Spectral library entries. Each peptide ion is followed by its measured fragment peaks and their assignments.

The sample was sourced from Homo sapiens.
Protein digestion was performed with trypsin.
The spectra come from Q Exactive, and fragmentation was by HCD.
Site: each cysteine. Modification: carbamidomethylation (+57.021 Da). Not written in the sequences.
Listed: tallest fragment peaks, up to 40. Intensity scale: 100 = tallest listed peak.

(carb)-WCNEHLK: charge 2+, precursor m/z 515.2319
120.081 13
128.831 18
129.102 44 y1-H2O+
130.065 13
130.086 30 y1-NH3+
132.081 16
133.043 13 Imm-C(cam)
136.076 19
143.118 14
147.113 42 y1+
159.091 100 Imm-W
170.060 17
171.113 11
173.092 13
175.119 52
185.071 27
187.086 74
201.123 10
202.097 29 a1+
228.134 15
230.092 19 b1+
251.150 13
260.197 25 y2+
271.176 16
369.225 12
381.151 10 int. NEH
397.256 20 y3+
472.324 60
473.319 13
485.215 52
493.729 10
498.303 33
506.718 13 parent-NH3++
526.298 11 y4+
541.182 17 int. CNEH
588.347 17
640.340 30 y5+
654.265 16
783.344 11 y6-NH3+
800.371 81 y6+
Chance of being right: 90%